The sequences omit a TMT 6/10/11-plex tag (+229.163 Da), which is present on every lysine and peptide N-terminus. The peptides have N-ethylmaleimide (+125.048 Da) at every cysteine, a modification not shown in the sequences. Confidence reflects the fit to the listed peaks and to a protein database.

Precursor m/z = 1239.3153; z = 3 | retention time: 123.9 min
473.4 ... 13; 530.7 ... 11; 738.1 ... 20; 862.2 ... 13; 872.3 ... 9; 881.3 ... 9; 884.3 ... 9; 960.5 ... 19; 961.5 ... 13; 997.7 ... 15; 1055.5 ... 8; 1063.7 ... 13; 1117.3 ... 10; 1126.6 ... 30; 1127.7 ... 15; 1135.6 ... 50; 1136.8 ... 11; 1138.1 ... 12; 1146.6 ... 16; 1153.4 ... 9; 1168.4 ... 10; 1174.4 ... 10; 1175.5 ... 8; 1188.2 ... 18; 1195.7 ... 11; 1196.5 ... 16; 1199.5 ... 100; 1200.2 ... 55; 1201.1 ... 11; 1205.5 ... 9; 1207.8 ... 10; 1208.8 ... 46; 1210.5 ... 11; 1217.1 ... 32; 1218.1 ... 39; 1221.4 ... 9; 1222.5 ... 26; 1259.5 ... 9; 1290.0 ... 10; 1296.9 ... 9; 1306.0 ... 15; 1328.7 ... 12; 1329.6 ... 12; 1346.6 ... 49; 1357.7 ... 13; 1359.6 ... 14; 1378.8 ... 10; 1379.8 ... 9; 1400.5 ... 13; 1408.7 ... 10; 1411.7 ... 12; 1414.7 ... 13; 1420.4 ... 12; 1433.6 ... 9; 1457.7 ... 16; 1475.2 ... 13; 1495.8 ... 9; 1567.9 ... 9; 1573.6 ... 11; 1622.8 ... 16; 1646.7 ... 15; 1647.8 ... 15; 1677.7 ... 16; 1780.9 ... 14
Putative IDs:
- VNEFLQVEGYSNIYAIGDCADTKEPK: 90%
PTMs: only the fixed ones; Formula: C158[13C]12H262N35[15N]3O52S; Explained intensity: 15%; Bonds covered: 7 of 25; Taxon: Mus musculus; Precursor neutral mass: 3714.924 Da; Order taken from the database: V1-Q6, V7-Y10, N12-I13, Y14-I16, G17-D21, T22-E24, P25-K26
Matched peaks:
b6	960.5
y8-NH3	1457.7
y13++	997.7
y10	1646.7
y10 13C	1647.8
y2	473.4
b13++	862.2
b6 13C	961.5
b21++	1328.7
y20++	1378.8
b10	1408.7
b11	1495.8

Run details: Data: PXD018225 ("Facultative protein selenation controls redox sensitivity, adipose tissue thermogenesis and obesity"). The sample under study is from Mus musculus. Enzyme used for proteolysis: trypsin. Mass spectrometer: LTQ Orbitrap Velos. Fragmentation method: CID. Fragments were measured at unit resolution, so match them within 0.5 m/z.